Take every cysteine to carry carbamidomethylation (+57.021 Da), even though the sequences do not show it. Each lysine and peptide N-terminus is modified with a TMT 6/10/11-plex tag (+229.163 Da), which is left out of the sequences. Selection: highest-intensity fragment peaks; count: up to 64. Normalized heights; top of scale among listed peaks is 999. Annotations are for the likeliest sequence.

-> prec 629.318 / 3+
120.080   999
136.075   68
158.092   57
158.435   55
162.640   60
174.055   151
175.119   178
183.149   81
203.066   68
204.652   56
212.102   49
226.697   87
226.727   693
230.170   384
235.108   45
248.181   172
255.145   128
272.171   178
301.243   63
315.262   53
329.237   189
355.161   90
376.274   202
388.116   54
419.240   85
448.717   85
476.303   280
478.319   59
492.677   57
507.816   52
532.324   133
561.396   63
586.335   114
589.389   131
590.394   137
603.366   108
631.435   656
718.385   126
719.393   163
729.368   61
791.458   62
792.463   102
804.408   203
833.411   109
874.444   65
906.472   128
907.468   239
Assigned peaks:
120.08: Imm-F
230.17: cleaved tag
476.30: b2
329.24: b1
175.12: y1
272.17: y2
532.32: y4
589.39: b3
255.15: y2-NH3
906.47: b6
718.39: y6
833.41: y7
419.24: y3
301.24: a1
561.40: a3
158.09: y1-NH3
Candidates, best first:
1. VFISDDFDGELFPR - confident
Mods: only the fixed ones; Formula: C85[13C]4H129N18[15N]O26; Theoretical neutral mass: 1884.9461 Da; Bond coverage: 10 of 13; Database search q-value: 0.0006; Measured neutral mass: 1884.932 Da

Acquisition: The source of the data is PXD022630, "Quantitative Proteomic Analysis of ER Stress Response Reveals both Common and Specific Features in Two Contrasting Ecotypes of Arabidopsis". Organism(s): Arabidopsis thaliana. Protein digestion was performed with trypsin. Fragment spectra were generated by HCD and measured on Q Exactive.